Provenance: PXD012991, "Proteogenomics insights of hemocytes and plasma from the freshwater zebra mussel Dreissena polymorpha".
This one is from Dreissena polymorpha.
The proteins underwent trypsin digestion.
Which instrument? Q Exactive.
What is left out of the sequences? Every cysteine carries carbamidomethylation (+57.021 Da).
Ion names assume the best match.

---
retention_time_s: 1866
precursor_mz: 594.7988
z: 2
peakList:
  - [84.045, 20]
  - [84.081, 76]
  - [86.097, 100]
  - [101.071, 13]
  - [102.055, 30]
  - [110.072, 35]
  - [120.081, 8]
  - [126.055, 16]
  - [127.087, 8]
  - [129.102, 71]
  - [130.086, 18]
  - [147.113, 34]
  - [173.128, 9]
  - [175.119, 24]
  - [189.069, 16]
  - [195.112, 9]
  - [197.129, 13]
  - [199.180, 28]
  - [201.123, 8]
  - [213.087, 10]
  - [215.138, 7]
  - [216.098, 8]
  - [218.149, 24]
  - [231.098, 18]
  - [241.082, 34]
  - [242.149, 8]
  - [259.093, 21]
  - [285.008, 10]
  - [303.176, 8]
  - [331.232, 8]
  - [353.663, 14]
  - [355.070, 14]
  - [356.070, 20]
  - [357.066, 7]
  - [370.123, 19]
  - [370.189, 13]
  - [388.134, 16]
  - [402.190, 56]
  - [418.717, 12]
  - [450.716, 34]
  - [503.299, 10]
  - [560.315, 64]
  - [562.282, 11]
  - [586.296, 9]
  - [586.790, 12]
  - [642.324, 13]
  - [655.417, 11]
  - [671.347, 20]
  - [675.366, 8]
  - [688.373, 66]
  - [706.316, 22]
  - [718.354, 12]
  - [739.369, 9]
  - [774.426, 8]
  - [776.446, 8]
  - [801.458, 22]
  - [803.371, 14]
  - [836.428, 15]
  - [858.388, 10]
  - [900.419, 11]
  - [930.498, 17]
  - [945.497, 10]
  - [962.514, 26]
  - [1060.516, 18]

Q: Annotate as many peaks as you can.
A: 175.12 y1 +R; 303.18 y2 +Q; 560.32 y5 +GSL; 688.37 y6 +Q; 801.46 y7 +I; 930.50 y8 +E; 259.09 b2 +EE; 388.13 b3 +E; 671.35 y6-NH3; 241.08 b2-H2O; 370.12 b3-H2O; 102.06 a1; 231.10 a2; 84.05 immonium E-H2O; 86.10 immonium L/I; 101.07 immonium Q

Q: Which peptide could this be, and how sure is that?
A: EEEIQGSLQR
Match confidence: secure, 99%

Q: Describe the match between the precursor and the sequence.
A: That is an error of +4.0 ppm, since the calculated m/z is 594.7964.

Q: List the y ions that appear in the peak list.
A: y1, y2, y5, y6, y7 and y8.

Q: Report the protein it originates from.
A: Myosin motor domain-containing protein (DPMN_026642, A0A9D4RDQ0), residues 982 to 991 (not unique: other genes encoding it, 1).